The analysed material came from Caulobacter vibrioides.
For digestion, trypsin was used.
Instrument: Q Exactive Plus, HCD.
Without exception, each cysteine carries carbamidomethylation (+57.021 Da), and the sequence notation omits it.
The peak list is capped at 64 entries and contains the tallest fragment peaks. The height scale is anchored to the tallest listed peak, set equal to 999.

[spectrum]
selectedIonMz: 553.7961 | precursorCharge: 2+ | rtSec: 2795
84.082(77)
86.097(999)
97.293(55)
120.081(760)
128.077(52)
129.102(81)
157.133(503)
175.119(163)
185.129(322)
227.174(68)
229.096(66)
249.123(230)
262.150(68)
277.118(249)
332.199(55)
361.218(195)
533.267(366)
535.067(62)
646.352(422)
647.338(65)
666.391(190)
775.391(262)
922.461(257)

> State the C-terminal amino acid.
Residue: arginine (R).

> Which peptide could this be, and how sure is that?
ALFELGDVSR - 99%

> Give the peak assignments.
{"y(1) +R": 175.119, "y(2) +S": 262.150, "y(3) +V": 361.218, "y(5) +GD": 533.267, "y(6) +L": 646.352, "y(7) +E": 775.391, "y(8) +F": 922.461, "b(2) +AL": 185.129, "b(3) +F": 332.199, "a(2)": 157.133, "FE-CO internal": 249.123, "FE internal": 277.118, "Imm-L/I": 86.097, "Imm-F": 120.081}

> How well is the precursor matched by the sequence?
Error in ppm: +0.8 (calculated m/z 553.7957).

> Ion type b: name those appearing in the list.
b2 and b3.

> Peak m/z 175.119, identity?
m/z 175.119 is y(1): the last residue (R), charge 1+.